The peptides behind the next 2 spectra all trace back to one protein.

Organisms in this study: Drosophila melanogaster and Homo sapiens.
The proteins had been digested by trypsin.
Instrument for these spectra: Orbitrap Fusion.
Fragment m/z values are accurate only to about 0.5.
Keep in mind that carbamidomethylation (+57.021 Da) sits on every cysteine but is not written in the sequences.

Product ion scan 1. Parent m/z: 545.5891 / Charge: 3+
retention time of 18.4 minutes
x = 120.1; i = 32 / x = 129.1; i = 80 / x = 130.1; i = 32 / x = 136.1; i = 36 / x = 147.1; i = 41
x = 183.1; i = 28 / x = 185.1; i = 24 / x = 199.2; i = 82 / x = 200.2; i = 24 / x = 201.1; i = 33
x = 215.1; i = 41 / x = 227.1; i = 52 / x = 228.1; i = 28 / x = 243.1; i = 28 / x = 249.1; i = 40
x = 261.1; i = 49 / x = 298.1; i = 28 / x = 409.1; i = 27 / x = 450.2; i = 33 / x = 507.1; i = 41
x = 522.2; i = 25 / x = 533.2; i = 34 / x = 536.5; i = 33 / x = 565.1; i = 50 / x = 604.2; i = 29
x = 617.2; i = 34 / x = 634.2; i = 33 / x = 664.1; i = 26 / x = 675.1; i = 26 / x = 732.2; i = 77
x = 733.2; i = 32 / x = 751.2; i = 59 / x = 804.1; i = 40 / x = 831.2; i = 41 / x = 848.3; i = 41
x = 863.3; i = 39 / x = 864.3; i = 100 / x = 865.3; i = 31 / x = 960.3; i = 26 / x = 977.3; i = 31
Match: YIDDPAEVDEQVNK (0.99)
Peak labels:
732.2  y6
565.1  y10^2 or b10-H2O^2
261.1  y2
507.1  b4
147.1  y1
831.2  y7
249.1  a2
136.1  Y immonium
617.2  y5
733.2  y6 M+1
604.2  b5
243.1  y2-H2O
675.1  b6
960.3  y8

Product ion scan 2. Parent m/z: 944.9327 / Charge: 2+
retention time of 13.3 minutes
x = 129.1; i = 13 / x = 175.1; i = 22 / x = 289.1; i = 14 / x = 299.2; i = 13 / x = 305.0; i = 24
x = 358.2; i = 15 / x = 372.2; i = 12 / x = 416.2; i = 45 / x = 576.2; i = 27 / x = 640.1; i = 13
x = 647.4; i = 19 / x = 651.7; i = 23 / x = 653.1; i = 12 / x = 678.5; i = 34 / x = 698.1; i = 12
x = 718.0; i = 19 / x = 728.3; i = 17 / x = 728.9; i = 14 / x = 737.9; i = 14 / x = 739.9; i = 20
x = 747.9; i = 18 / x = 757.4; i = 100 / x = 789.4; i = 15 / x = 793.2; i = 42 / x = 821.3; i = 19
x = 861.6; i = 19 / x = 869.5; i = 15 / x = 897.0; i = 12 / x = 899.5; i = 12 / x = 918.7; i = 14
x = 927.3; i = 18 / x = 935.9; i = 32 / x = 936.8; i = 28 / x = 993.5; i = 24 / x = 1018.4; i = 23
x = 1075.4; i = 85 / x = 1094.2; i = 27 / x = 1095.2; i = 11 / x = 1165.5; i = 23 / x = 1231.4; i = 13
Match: SCGAPNHATEADFDKIR (0.99)
Peak labels:
757.4  y13^2
416.2  y3
793.2  y6 or y14^2
678.5  y5
935.9  parent-H2O^2
993.5  y8
305.0  b3
651.7  y11^2
1165.5  y10
175.1  y1
821.3  y15^2
358.2  b4-H2O

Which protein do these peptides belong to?
Cytokine-like nuclear factor N-PAC (Ndf, Q8T079, Drosophila melanogaster).

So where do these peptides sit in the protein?
YIDDPAEVDEQVNK (105-118), SCGAPNHATEADFDKIR (119-135).

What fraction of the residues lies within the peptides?
They cover 31 of 602 residues (5%).